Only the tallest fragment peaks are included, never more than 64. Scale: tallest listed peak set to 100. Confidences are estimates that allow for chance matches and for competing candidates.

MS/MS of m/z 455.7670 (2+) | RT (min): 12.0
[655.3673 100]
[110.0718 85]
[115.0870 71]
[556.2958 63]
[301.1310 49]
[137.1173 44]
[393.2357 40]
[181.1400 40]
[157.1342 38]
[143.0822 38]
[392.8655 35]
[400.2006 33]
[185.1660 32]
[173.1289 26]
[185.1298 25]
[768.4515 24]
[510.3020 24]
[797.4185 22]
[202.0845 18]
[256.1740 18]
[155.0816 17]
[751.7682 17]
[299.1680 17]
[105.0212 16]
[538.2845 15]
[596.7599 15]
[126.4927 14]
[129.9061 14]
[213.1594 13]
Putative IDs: {"AAIVYHTK[+8.0142]": "98%"}
Mods: a heavy SILAC label on K8; Elemental formula: C36[13C]6H67N9[15N]2O11; Monoisotopic mass: 909.5164 Da; Precursor mass error: +3.4 ppm; Matched intensity: 71%; Bond coverage: 4 of 7; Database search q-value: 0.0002; Protein: FMR1-interacting protein NUFIP2 (NUFIP2, Q7Z417); Location: 660-667; Organism: Homo sapiens; Measured neutral mass: 909.519 Da; Stretches of unproven order: I3-V4, T7-K8
Peak annotations:
- Imm-H, 110.0718
- a2, 115.0870
- y1-H2O, 137.1173
- b2, 143.0822
- internal AI-CO, 157.1342
- internal AI, 185.1298
- internal IV-CO, 185.1660
- internal IV, 213.1594
- y2, 256.1740
- internal YH, 301.1310
- y3, 393.2357
- internal VYH, 400.2006
- y4-H2O, 538.2845
- y4, 556.2958
- b6, 655.3673
- y6, 768.4515

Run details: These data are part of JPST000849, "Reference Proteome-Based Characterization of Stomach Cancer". The analysed material came from Homo sapiens. Protease: trypsin. The instrument in this experiment was Q Exactive; ions were fragmented by HCD.